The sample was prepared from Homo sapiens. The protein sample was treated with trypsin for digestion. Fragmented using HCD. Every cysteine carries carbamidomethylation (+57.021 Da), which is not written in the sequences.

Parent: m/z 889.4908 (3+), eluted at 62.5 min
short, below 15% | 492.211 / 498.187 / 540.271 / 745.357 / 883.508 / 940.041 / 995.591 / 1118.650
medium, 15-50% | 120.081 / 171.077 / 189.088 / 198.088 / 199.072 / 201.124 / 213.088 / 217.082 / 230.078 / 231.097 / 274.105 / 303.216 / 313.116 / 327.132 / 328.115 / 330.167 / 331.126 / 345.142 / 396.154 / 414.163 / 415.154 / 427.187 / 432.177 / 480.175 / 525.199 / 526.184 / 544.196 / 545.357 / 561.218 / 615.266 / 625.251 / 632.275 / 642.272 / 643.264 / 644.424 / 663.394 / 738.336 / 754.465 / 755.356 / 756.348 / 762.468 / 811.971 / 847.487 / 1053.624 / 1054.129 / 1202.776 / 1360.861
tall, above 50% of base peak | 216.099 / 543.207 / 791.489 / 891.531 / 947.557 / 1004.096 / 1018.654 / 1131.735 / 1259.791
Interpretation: TDNTEVLLSADFTGAIKVFVNKRK (99%)
Mods: none | Formula: C119H196N32O37 | Calculated monoisotopic mass: 2665.4439 Da | Explained intensity: 75% | Protein: WD repeat-containing protein 44 (WDR44, Q5JSH3) | Position in protein: 887-910 | Precursor neutral mass: 2665.451 Da
Peaks accounted for: 1018.65 is y8 | 791.49 is y6 | 1004.10 is y18^2+ | 1259.79 is y11 | 1131.74 is y9 | 216.10 is NT internal | 543.21 is b5-H2O | 947.56 is y17^2+ | 414.16 is b4-H2O | 1054.13 is y19^2+ M+1 | 217.08 is b2 | 643.26 is b6-NH3 | 331.13 is b3 | 313.12 is b3-H2O | 754.47 is y13^2+ | 545.36 is y4 | 544.20 is b5-NH3 | 642.27 is b6-H2O | 1360.86 is y12 | 327.13 is NTE-H2O internal | 198.09 is NT-H2O internal | 644.42 is y5 | 847.49 is y15^2+ | 756.35 is b7-NH3 | 1053.62 is y19^2+ | 561.22 is b5 | 345.14 is NTE internal | 432.18 is b4 | 231.10 is TE internal | 120.08 is immonium F | 303.22 is y2 | 199.07 is b2-H2O | 1202.78 is y10 | 274.11 is SAD internal | 213.09 is TE-H2O internal | 330.17 is TEV internal | 201.12 is LS internal | 230.08 is DN internal | 755.36 is b7-H2O | 415.15 is b4-NH3 | 189.09 is a2 | 811.97 is y14^2+ | 995.59 is y18-NH3^2+